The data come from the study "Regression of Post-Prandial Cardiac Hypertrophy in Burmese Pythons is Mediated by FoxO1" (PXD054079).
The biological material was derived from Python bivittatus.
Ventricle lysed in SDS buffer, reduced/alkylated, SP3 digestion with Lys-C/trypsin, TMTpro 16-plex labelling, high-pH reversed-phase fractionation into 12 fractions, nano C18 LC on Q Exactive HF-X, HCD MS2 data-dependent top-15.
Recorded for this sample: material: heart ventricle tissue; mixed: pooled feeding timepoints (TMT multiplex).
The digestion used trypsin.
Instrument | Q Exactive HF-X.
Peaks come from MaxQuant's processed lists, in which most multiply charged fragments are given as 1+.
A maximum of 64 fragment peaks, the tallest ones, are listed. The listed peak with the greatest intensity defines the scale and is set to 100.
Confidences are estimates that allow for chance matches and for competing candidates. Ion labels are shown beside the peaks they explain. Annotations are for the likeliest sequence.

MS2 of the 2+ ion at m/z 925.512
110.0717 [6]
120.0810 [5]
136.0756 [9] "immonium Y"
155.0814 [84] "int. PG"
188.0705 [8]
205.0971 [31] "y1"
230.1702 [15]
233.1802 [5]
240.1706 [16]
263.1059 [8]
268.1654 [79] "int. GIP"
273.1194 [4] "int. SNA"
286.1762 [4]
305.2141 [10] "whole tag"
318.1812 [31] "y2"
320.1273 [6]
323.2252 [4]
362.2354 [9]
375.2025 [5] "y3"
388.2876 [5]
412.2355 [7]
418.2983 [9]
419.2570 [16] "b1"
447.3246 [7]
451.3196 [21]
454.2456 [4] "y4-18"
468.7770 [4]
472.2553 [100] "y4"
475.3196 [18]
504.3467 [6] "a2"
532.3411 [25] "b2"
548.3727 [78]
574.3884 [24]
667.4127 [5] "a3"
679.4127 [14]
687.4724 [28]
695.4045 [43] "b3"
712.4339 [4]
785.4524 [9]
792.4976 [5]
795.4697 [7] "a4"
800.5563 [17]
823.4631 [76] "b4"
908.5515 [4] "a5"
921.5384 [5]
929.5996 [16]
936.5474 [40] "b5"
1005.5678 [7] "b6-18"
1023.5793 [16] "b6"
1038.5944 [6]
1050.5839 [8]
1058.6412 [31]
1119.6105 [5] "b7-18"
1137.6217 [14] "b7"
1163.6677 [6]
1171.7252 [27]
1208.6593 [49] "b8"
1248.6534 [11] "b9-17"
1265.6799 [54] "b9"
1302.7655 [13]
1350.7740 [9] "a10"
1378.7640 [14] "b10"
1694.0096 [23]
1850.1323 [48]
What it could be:
* [TMTpro]-NLYQISNAGIPGLW (99%)
Modified residues: a TMTpro tag on the N-terminus
Elemental formula: C80[13C]7H133N19[15N]2O23
Calculated mass: 1849.0059 Da
Share of listed intensity explained: 59%
Cleavages seen: 13 of 13
Observed mass: 1849.009 Da
Peptide ends: one end was not made by the enzyme